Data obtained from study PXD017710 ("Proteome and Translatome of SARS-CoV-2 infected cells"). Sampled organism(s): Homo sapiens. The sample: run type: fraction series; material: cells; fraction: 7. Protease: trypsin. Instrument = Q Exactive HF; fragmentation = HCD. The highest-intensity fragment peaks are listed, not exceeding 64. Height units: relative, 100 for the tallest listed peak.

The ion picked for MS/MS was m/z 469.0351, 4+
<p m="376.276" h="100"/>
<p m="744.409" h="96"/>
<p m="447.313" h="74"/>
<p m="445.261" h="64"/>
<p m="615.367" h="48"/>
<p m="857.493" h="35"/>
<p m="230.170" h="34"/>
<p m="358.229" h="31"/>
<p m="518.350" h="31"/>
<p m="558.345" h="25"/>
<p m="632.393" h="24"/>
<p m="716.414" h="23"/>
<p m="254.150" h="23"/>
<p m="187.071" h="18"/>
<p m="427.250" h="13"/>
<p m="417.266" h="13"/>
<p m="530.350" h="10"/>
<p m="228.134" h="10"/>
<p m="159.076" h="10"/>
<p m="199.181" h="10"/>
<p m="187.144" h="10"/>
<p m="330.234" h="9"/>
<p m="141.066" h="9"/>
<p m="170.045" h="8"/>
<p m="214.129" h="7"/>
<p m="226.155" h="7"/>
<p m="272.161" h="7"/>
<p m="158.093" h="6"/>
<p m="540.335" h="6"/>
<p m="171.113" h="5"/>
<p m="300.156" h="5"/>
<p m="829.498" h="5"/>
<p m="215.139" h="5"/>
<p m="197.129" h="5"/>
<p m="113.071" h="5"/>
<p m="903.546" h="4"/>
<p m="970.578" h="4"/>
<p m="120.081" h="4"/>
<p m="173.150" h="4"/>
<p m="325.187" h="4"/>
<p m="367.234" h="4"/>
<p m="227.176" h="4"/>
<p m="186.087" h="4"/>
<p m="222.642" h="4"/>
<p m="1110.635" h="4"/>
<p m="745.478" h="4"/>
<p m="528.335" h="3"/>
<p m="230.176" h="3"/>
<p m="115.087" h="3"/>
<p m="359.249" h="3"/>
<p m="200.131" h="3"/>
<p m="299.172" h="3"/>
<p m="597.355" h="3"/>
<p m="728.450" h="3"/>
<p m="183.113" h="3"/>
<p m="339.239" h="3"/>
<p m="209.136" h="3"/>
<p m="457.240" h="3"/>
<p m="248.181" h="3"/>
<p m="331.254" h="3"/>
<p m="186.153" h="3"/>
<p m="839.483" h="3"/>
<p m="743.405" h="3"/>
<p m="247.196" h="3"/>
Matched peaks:
y1 376.276
y2 447.313
y3 518.350
y4 632.393
y5 745.478
y7 903.546
b1 358.229
b2 445.261
b3 558.345
b4 615.367
b5 744.409
b6 857.493
b7 970.578
y1-NH3 359.249
y5-NH3 728.450
y6-NH3 829.498
b2-H2O 427.250
b3-H2O 540.335
b4-H2O 597.355
b6-H2O 839.483
b9-H2O 1110.635
a1 330.234
a2 417.266
a3 530.350
a5 716.414
int. GT-H2O 141.066
int. NA-CO 158.093
int. GT 159.076
int. LG 171.113
int. NA 186.087
int. GE 187.071
int. TL-CO 187.144
int. TL-H2O 197.129
int. LI-CO 199.181
int. TL 215.139
int. LI 227.176
int. LN 228.134
int. IGT-H2O 254.150
int. IGT 272.161
int. LNA 299.172
int. LGE 300.156
cleaved tag 230.170
Proposed peptides:
1) [TMT6plex]-QSLGELIGTLNAAK[TMT6plex] (prob. 99%)
Molecular formula: C77[13C]8H147N19[15N]2O25 | Theoretical neutral mass: 1872.1086 Da | Intensity explained: 90% | Backbone bonds with an ion: 12 of 13 | Protein: Triosephosphate isomerase (TPI1, P60174) | Position in protein: 20-33 | Organism: Homo sapiens | Precursor neutral mass: 1872.111 Da